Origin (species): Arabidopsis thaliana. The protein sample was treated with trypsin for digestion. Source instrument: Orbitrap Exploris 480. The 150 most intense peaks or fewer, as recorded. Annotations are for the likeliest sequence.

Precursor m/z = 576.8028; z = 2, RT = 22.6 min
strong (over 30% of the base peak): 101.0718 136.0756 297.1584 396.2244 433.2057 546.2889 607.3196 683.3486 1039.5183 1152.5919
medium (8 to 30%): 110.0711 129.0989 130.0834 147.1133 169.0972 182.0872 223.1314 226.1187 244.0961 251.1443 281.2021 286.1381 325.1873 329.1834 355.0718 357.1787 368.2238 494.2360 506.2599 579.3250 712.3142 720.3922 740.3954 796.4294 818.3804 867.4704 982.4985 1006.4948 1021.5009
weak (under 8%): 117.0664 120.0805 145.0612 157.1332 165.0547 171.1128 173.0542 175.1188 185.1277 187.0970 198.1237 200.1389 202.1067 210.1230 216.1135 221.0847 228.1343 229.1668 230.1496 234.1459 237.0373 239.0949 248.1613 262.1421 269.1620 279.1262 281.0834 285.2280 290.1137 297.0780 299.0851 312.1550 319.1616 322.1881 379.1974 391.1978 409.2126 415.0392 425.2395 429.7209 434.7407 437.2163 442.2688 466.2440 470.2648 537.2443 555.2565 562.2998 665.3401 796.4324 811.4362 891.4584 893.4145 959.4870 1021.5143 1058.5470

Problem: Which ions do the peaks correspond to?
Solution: 147.1133 is y1 | 262.1421 is y2 | 319.1616 is y3 | 433.2057 is y5 | 546.2889 is y6 | 683.3486 is y7 | 796.4324 is y8 | 867.4704 is y9 | 982.4985 is y10 | 1039.5183 is y11 | 171.1128 is b2 | 286.1381 is b3 | 357.1787 is b4 | 470.2648 is b5 | 607.3196 is b6 | 1006.4948 is b11 | 1021.5009 is y11-H2O | 329.1834 is a4 | 442.2688 is a5 | 579.3250 is a6 | 228.1343 is internal IGG | 322.1881 is internal ALH | 437.2163 is internal DALH | 110.0711 is H immonium

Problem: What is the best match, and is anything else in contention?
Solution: IGDALHIGGGN(deam)K
ID confidence: near certain, 99%
Next best: none close

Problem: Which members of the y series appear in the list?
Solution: y1, y2, y3, y5, y6, y7, y8, y9, y10 and y11.

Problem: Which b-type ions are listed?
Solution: b2, b3, b4, b5, b6 and b11.

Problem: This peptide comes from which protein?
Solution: Dehydrin HIRD11 (HIRD11, Q9SLJ2), residues 8 to 19.